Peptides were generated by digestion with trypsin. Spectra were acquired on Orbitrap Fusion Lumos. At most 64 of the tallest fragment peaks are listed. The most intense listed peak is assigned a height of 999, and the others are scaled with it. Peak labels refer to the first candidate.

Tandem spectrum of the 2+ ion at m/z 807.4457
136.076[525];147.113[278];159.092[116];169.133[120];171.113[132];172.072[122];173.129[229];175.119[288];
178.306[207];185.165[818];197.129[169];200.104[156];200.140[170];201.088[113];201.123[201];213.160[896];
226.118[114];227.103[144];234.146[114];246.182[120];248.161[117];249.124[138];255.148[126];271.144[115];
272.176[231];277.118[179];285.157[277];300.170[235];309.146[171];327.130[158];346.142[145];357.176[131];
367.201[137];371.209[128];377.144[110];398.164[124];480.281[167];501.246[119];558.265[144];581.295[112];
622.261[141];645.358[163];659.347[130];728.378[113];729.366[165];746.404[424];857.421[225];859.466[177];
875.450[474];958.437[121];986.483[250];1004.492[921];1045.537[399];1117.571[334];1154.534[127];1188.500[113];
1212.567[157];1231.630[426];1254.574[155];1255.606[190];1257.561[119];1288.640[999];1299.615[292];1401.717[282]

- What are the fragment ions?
  147.113,y1+ +K
246.182,y2+ +V
645.358,y6+
746.404,y7+ +T
875.450,y8+ +E
1004.492,y9+ +E
1117.571,y10+ +L
1231.630,y11+ +N
1288.640,y12+ +G
1401.717,y13+ +I
213.160,b2+ +VL
986.483,y9-H2O+
480.281,b5-NH3+
185.165,a2+
171.113,internal-IG
172.072,internal-GN
285.157,internal-IGN
357.176,internal-NLE

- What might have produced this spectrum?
  VLIGNLEETGNDLVK
Probability: 99%
Also possible: none